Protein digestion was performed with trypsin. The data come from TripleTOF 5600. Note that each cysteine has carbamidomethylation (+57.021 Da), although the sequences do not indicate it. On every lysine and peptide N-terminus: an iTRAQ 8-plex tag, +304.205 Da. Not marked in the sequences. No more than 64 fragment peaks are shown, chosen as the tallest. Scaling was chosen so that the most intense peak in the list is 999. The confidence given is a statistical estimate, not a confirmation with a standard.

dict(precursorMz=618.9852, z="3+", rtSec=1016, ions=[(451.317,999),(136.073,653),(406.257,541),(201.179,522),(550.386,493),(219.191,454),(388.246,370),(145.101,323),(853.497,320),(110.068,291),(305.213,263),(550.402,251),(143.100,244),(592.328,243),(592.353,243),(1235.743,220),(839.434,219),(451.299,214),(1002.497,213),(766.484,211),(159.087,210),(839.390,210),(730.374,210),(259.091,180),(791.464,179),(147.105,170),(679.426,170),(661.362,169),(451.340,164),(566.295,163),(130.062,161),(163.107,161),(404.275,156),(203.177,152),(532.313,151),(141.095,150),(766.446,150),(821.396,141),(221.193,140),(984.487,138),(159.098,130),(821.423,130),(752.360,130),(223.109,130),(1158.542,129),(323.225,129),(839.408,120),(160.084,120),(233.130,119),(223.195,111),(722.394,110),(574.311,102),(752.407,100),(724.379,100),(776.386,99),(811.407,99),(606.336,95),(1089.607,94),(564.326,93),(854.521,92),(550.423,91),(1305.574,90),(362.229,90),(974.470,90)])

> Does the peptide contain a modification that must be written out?
Modifications to report: none.

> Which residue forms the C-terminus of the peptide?
K = lysine.

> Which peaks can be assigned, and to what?
mz,ion
451.317,y1 +K
550.386,y2 +V
679.426,y3 +E
766.446,y4 +S
853.497,y5 +S
406.257,b1 +T
592.328,b2 +W
752.360,b3 +C
839.408,b4 +S
1305.574,b8
821.396,b4-H2O
1158.542,b7-H2O
724.379,a3
811.407,a4
136.073,immonium Y
305.213,tag ion

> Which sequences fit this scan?
TWCSYSSEVK (confidence 99%)

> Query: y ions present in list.
y1, y2, y3, y4 and y5.

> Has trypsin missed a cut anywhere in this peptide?
Count: 0.